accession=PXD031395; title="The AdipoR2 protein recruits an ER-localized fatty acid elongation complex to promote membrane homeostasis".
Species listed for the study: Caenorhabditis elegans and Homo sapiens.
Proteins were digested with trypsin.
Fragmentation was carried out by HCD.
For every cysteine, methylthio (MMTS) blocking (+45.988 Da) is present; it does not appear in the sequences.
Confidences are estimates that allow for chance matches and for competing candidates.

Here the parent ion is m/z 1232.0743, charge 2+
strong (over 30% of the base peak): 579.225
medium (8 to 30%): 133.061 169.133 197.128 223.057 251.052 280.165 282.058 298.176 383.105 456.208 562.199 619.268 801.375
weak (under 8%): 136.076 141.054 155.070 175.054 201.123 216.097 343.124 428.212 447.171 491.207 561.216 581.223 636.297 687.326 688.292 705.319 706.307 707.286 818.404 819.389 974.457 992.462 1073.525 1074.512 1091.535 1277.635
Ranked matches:
- QSSGLYSLSSVVSVTSSSQPVTCN (highly likely, 90%)
Elemental formula: C101H167N27O40S2; Share of listed intensity explained: 86%; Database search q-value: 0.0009; Order taken from the database: Q1-S2, S3-Y6, S7-S18, P20-V21
Explained peaks: 133.061 y1, 282.058 y2, 383.105 y3, 579.225 y5, 707.286 y6, 216.097 b2, 636.297 b6, 561.216 y5-18, 562.199 y5-17, 343.124 b4-17, 456.208 b5-17, 619.268 b6-17, 705.319 b7-18, 706.307 b7-17, 818.404 b8-18, 819.389 b8-17, 992.462 b10-18, 1091.535 b11-18, 1277.635 b13-18, 169.133 internal PV-28, 197.128 internal PV, 201.123 internal SL, 223.057 internal TC-28, 251.052 internal TC, 280.165 internal PVT-18, 298.176 internal PVT, 447.171 internal PVTC, 136.076 immonium Y